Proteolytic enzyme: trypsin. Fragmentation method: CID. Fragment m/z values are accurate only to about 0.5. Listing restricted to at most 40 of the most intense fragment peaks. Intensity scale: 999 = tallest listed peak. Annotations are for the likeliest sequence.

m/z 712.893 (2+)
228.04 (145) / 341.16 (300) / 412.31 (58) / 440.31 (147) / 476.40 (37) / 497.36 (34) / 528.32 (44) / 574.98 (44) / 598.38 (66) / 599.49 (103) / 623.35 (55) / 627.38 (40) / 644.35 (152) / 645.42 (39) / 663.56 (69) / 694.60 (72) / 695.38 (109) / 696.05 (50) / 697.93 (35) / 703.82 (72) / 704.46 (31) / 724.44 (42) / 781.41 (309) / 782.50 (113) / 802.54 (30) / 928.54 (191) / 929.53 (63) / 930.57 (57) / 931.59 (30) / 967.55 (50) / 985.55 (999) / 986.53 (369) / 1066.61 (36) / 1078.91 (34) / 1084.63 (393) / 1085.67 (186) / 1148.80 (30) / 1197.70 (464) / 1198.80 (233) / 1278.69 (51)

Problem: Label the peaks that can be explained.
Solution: {"476.40": "y4+", "623.35": "y5+", "724.44": "y6+", "781.41": "y7+", "928.54": "y8+", "985.55": "y9+", "1084.63": "y10+", "1197.70": "y11+", "599.49": "y11++", "663.56": "y12++", "228.04": "b2+", "341.16": "b3+", "440.31": "b4+", "497.36": "b5+", "644.35": "b6+", "802.54": "b8+", "1278.69": "b12+", "967.55": "y9-H2O+", "1066.61": "y10-H2O+", "627.38": "b6-NH3+", "412.31": "a4+", "703.82": "precursor-H2O++", "645.42": "b6+ 13C", "782.50": "y7+ 13C", "929.53": "y8+ 13C", "986.53": "y9+ 13C", "1085.67": "y10+ 13C", "1198.80": "y11+ 13C"}

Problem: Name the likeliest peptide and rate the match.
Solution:
1. VQLVGFGTFETVK [99%]

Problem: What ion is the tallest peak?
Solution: m/z 985.55 corresponds to y9+, i.e. the last 9 residues (GFGTFETVK), charge 1+.

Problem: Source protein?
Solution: DNA-binding protein HU-beta (SAMN02745229_01563, A0A1M5YL47, Butyrivibrio fibrisolvens), residues 42 to 54.

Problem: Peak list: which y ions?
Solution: y4, y5, y6, y7, y8, y9, y10, y11 and y12.

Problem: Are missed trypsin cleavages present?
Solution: It has none.